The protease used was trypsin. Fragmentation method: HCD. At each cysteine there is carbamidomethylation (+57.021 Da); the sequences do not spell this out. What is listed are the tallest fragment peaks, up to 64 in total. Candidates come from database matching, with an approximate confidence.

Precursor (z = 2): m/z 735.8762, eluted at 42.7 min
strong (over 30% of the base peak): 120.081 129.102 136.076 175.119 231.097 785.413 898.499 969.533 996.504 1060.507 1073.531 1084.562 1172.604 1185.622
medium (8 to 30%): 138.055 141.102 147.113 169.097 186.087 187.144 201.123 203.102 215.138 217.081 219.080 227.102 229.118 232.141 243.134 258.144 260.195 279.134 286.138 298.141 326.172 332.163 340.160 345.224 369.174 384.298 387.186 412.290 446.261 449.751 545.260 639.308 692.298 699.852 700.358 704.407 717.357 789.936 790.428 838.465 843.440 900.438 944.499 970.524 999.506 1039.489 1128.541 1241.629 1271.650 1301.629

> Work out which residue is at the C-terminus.
Lysine [K].

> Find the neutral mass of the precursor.
Taking the proton mass 1.00728 off the m/z and then multiplying by 2 gives 1469.738 Da.

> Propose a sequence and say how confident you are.
DGITDAPNQIADLK, probability 99%

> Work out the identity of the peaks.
[(898.499, "y8"), (1185.622, "y11"), (129.102, "y1-H2O"), (969.533, "y9"), (1084.562, "y10"), (286.138, "b3"), (147.113, "y1"), (260.195, "y2"), (258.144, "a3"), (446.261, "y4"), (639.308, "internal-PNQIAD"), (387.186, "b4"), (449.751, "y8 2+"), (369.174, "b4-H2O"), (340.160, "internal-PNQ")]